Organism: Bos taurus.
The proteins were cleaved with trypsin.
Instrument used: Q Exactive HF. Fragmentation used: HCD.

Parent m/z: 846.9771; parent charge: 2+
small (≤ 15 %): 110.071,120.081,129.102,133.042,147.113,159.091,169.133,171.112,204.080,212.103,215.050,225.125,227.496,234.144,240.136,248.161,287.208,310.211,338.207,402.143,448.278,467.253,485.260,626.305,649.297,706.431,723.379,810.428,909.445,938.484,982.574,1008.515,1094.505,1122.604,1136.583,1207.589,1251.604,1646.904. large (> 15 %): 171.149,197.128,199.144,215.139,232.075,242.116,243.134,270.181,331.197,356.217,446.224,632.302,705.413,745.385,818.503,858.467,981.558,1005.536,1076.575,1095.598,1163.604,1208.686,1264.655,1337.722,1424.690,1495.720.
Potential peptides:
1. ELIELNYLGTVSLTK	99%
Mods: none
Formula: C77H129N17O25
Theoretical neutral mass: 1691.9346 Da
Intensity explained: 28%
Bonds covered: 10 of 14
Neutral mass: 1691.940 Da
Marked peaks:
m/z 129.102: y1-18
m/z 147.113: y1
m/z 215.139: a2
m/z 225.125: b2-18
m/z 243.134: b2
m/z 248.161: y2
m/z 338.207: b3-18
m/z 356.217: b3
m/z 448.278: y4
m/z 467.253: b4-18
m/z 485.260: b4
m/z 705.413: y7
m/z 818.503: y8
m/z 981.558: y9
m/z 1095.598: y10
m/z 1208.686: y11
m/z 1337.722: y12